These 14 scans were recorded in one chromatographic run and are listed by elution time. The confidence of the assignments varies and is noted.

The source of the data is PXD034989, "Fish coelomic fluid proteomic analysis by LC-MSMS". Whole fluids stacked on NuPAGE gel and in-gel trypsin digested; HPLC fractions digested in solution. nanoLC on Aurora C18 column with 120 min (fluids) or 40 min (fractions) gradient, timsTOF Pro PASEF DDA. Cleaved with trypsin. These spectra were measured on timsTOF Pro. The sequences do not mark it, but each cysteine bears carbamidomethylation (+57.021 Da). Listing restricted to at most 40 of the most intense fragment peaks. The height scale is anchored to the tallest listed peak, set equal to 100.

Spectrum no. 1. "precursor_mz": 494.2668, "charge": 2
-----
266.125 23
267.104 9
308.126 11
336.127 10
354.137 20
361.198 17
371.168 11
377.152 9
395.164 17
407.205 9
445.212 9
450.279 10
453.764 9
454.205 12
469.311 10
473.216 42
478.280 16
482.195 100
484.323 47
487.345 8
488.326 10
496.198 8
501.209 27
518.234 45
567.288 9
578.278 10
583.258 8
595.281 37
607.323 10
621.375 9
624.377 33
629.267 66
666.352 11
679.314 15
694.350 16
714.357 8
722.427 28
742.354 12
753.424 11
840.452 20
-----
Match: FSEHQLVK
P(correct): 0.99
Close rivals: none in contention
Explained intensity: 50%
Bonds covered: 6 of 7
Annotation:
m/z 336.127: internal SEH-H2O
m/z 354.137: internal SEH
m/z 395.164: internal EHQ
m/z 469.311: y4-H2O
m/z 473.216: a4
m/z 478.280: internal HQLV
m/z 482.195: internal SEHQ
m/z 501.209: b4
m/z 624.377: y5
m/z 629.267: b5
m/z 714.357: a6
m/z 742.354: b6
m/z 753.424: y6
m/z 840.452: y7

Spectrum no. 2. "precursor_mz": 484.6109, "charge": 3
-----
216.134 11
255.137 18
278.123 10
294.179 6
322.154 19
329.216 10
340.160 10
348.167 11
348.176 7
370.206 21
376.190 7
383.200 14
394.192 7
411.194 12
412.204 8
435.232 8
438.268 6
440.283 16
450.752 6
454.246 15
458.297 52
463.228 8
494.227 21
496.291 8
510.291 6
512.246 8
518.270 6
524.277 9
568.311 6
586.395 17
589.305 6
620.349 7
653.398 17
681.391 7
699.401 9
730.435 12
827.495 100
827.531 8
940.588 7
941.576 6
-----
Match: TATTHLPGSKPTLK
P(correct): 0.90
Close rivals: none in contention
Explained intensity: 52%
Bonds covered: 5 of 13
Annotation:
m/z 216.134: internal SK
m/z 340.160: internal TTH
m/z 370.206: internal PGSK
m/z 440.283: y4-H2O
m/z 458.297: y4
m/z 494.227: b5-H2O
m/z 512.246: b5
m/z 568.311: internal PGSKPT
m/z 586.395: y5
m/z 730.435: y7
m/z 827.495: y8
m/z 940.588: y9

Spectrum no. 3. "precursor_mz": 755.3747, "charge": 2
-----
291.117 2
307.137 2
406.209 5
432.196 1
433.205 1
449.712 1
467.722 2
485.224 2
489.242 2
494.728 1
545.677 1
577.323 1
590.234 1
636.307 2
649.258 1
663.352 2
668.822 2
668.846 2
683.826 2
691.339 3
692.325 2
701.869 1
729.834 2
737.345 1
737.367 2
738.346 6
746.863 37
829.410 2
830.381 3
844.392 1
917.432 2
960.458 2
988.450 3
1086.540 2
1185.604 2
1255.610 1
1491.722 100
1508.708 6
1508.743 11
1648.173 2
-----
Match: QPNHEQLSAVVCK
P(correct): 0.90
Close rivals: none in contention
Explained intensity: 28%
Bonds covered: 5 of 12
Annotation:
m/z 307.137: y2
m/z 406.209: y3
m/z 467.722: b8++
m/z 494.728: b9-NH3++
m/z 663.352: y6
m/z 691.339: y12++
m/z 746.863: parent-NH3++
m/z 829.410: b7-H2O
m/z 830.381: b7-NH3
m/z 988.450: b9-NH3
m/z 1086.540: b10-H2O
m/z 1185.604: b11-H2O

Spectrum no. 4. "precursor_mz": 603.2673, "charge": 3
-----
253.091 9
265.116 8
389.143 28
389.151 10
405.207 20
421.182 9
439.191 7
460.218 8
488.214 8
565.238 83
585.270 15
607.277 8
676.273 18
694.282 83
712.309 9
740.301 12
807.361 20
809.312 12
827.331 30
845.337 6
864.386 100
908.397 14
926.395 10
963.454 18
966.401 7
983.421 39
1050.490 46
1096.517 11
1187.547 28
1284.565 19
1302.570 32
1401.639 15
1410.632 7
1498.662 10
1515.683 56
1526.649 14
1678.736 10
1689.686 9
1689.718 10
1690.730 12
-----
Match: EYNVDHSVGLECTER
P(correct): 0.99
Close rivals: none in contention
Explained intensity: 84%
Bonds covered: 12 of 14
Annotation:
m/z 253.091: internal DH
m/z 265.116: a2
m/z 389.143: b3-H2O
m/z 405.207: y3
m/z 439.191: internal VDHS
m/z 488.214: b4-H2O
m/z 565.238: y4
m/z 585.270: y10-H2O++
m/z 676.273: y5-H2O
m/z 694.282: y5
m/z 740.301: b6-H2O
m/z 807.361: y6
m/z 827.331: b7-H2O
m/z 845.337: b7
m/z 864.386: y7
m/z 926.395: b8-H2O
m/z 963.454: y8
m/z 983.421: b9-H2O
m/z 1050.490: y9
m/z 1187.547: y10
m/z 1284.565: y11-H2O
m/z 1302.570: y11
m/z 1401.639: y12
m/z 1498.662: y13-NH3
m/z 1515.683: y13
m/z 1678.736: y14

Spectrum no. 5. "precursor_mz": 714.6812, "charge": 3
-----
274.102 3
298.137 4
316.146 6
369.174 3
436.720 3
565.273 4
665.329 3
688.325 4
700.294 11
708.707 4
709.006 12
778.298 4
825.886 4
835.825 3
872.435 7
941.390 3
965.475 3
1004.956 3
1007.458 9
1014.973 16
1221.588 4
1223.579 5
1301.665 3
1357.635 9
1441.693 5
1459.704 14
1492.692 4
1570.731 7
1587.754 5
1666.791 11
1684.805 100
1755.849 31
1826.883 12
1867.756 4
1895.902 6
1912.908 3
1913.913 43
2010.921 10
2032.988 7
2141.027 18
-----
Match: LDSAAPQTHTLGHICETYK
P(correct): 0.99
Close rivals: none in contention
Explained intensity: 78%
Bonds covered: 11 of 18
Annotation:
m/z 274.102: internal DSA
m/z 298.137: b3-H2O
m/z 316.146: b3
m/z 369.174: b4-H2O
m/z 565.273: internal PQTHT
m/z 665.329: b13++
m/z 700.294: y5
m/z 709.006: parent-NH3+++
m/z 1007.458: y8
m/z 1014.973: y18++
m/z 1221.588: y10
m/z 1441.693: y12-H2O
m/z 1459.704: y12
m/z 1570.731: y13-NH3
m/z 1587.754: y13
m/z 1666.791: y14-H2O
m/z 1684.805: y14
m/z 1755.849: y15
m/z 1826.883: y16
m/z 1895.902: y17-H2O
m/z 1913.913: y17
m/z 2010.921: y18-H2O

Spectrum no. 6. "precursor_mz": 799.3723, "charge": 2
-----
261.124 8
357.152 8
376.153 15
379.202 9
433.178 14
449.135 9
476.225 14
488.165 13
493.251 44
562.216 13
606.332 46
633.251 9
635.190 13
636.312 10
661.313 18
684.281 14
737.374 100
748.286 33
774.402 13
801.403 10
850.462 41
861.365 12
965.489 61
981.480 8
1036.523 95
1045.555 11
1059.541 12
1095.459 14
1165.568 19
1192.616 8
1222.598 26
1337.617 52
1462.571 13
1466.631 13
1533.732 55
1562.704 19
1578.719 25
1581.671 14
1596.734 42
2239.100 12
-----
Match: LM(ox)DGEADIMINFGR
P(correct): 0.80
Close rivals: IM(ox)DGEADIMINFGR (prob. 0.15)
Leucine and isoleucine cannot be told apart here.
Annotation (top candidate):
m/z 261.124: b2
m/z 376.153: b3
m/z 379.202: y3
m/z 433.178: b4
m/z 449.135: internal M(ox)DGE
m/z 476.225: y4-NH3
m/z 493.251: y4
m/z 562.216: b5
m/z 606.332: y5
m/z 633.251: b6
m/z 684.281: b7-CH4SO
m/z 737.374: y6
m/z 748.286: b7
m/z 850.462: y7
m/z 861.365: b8
m/z 965.489: y8
m/z 1036.523: y9
m/z 1165.568: y10
m/z 1222.598: y11
m/z 1337.617: y12
m/z 1466.631: y13-H2O

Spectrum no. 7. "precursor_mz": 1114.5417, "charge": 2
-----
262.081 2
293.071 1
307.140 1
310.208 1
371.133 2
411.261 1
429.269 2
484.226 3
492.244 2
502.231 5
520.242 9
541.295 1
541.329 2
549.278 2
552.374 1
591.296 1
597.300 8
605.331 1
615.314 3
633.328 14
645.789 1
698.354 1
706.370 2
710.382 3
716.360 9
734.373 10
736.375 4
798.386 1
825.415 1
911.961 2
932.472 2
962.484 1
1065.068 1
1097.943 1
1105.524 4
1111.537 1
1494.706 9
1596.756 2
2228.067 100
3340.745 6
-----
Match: M(ox)GTTILTPTADGDLDIAYTSR
P(correct): 0.90
Close rivals: none in contention
Explained intensity: 80%
Bonds covered: 7 of 20
Annotation:
m/z 429.269: internal TTIL
m/z 502.231: b5-H2O
m/z 520.242: b5
m/z 597.300: y5
m/z 605.331: a6
m/z 615.314: b6-H2O
m/z 633.328: b6
m/z 710.382: y6
m/z 716.360: b7-H2O
m/z 734.373: b7
m/z 798.386: y15++
m/z 825.415: y7
m/z 932.472: b9
m/z 1105.524: parent-H2O++
m/z 1494.706: y14
m/z 2228.067: parent

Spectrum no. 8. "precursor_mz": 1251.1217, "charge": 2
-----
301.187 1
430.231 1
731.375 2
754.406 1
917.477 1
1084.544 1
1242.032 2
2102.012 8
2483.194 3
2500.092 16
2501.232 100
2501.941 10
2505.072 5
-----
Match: LSAQPGSLCGLSAVDQSVGIMEPGK
P(correct): 0.90
Close rivals: none in contention
Explained intensity: 76%
Bonds covered: 7 of 24
Annotation:
m/z 301.187: y3
m/z 430.231: y4
m/z 731.375: y7
m/z 754.406: b8
m/z 917.477: y9
m/z 1084.544: b11
m/z 2102.012: y21
m/z 2501.232: parent

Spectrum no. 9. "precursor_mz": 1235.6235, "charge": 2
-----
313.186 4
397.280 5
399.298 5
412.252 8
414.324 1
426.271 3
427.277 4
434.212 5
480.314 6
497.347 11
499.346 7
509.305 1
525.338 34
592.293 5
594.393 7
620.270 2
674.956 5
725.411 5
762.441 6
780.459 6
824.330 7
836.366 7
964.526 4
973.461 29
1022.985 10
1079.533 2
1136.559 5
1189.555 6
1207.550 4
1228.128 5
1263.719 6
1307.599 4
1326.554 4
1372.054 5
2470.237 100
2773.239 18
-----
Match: LAQLVPASGVDIVELEDEGTCVR
P(correct): 0.90
Close rivals: none in contention
Explained intensity: 69%
Bonds covered: 8 of 22
Annotation:
m/z 313.186: b3
m/z 412.252: internal AQLV
m/z 426.271: b4
m/z 434.212: y3
m/z 497.347: a5
m/z 525.338: b5
m/z 592.293: y5
m/z 762.441: b8-H2O
m/z 780.459: b8
m/z 836.366: y7
m/z 973.461: y18++
m/z 1022.985: y19++
m/z 1079.533: y20++
m/z 1207.550: y10
m/z 1263.719: b13
m/z 2470.237: parent

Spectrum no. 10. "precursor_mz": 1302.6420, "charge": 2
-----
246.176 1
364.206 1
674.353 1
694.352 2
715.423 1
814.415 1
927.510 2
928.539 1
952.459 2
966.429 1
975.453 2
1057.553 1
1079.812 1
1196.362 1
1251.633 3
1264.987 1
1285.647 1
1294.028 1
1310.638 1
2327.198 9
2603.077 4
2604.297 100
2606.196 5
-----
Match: NYPAGISCSWLVTVEPDQVIEVK
P(correct): 0.60
Close rivals: none in contention
Annotation:
m/z 246.176: y2
m/z 715.423: y6
m/z 927.510: y8
m/z 2327.198: y21
m/z 2604.297: parent

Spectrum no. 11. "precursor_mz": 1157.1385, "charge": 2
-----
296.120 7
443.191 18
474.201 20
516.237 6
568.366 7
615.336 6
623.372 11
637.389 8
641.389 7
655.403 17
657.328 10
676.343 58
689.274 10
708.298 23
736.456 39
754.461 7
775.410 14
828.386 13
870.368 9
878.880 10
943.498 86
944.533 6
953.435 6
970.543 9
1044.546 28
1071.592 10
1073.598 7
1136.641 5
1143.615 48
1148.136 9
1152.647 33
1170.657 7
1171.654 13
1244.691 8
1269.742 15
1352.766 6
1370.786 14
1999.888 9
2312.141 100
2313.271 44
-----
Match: ELVLLSVTDTVVTPAVGPM(ox)ISR
P(correct): 0.90
Close rivals: none in contention
Explained intensity: 56%
Bonds covered: 10 of 21
Annotation:
m/z 568.366: b5
m/z 637.389: b6-H2O
m/z 655.403: b6
m/z 676.343: y6
m/z 736.456: b7-H2O
m/z 754.461: b7
m/z 775.410: y7
m/z 943.498: y9
m/z 970.543: b9
m/z 1044.546: y10
m/z 1071.592: b10
m/z 1143.615: y11
m/z 1148.136: parent-H2O++
m/z 1152.647: b11-H2O
m/z 1170.657: b11
m/z 1352.766: b13-H2O
m/z 2313.271: parent

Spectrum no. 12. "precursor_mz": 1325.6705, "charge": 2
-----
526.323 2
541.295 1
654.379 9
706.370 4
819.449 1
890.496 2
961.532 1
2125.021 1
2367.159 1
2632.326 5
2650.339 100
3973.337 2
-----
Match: LAVEIQPTDEVTEYTAAITSETLR
P(correct): 0.90
Close rivals: none in contention
Explained intensity: 94%
Bonds covered: 7 of 23
Annotation:
m/z 526.323: b5
m/z 654.379: b6
m/z 706.370: y6
m/z 819.449: y7
m/z 890.496: y8
m/z 961.532: y9
m/z 2125.021: y19
m/z 2367.159: y21
m/z 2650.339: parent

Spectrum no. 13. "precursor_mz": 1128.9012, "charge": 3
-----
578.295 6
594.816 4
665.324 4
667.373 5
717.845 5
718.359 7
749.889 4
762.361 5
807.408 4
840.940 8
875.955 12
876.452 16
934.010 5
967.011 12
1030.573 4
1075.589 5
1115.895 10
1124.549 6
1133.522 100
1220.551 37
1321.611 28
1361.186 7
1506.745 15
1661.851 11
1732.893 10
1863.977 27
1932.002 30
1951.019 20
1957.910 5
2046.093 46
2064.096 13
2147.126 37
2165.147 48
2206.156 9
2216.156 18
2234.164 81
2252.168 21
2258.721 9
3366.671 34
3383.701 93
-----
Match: LDSLERPFAVSITSYALSLTSPGGDAASMAQTK
P(correct): 0.90
Close rivals: none in contention
Explained intensity: 67%
Bonds covered: 9 of 32
Annotation:
m/z 578.295: y5
m/z 665.324: y6
m/z 717.845: y15++
m/z 718.359: y7-H2O
m/z 749.889: b14-H2O++
m/z 807.408: y8
m/z 875.955: b16++
m/z 876.452: b16++ 13C
m/z 967.011: b18-H2O++
m/z 1133.522: y12
m/z 1220.551: y13
m/z 1321.611: y14
m/z 1661.851: b15-H2O
m/z 1732.893: b16-H2O
m/z 1863.977: b17
m/z 1951.019: b18
m/z 2046.093: b19-H2O
m/z 2064.096: b19
m/z 2147.126: b20-H2O
m/z 2165.147: b20
m/z 2234.164: b21-H2O
m/z 2252.168: b21

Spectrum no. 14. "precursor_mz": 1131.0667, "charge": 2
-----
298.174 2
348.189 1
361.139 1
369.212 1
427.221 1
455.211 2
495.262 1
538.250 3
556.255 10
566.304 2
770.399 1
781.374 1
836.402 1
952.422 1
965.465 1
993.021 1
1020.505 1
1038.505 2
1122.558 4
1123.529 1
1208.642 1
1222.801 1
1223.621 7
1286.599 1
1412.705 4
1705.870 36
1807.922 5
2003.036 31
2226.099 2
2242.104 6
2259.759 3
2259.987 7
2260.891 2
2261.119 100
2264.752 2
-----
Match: EEPVTPQGSLPDLQGFMFLR
P(correct): 0.90
Close rivals: none in contention
Explained intensity: 83%
Bonds covered: 7 of 19
Annotation:
m/z 298.174: internal PVT
m/z 427.221: a4
m/z 455.211: b4
m/z 538.250: b5-H2O
m/z 556.255: b5
m/z 566.304: y4
m/z 770.399: y6
m/z 781.374: b7
m/z 993.021: y18-H2O++
m/z 1020.505: b10-H2O
m/z 1038.505: b10
m/z 1122.558: parent-NH3++
m/z 1223.621: y10
m/z 1705.870: y15
m/z 2003.036: y18
m/z 2261.119: parent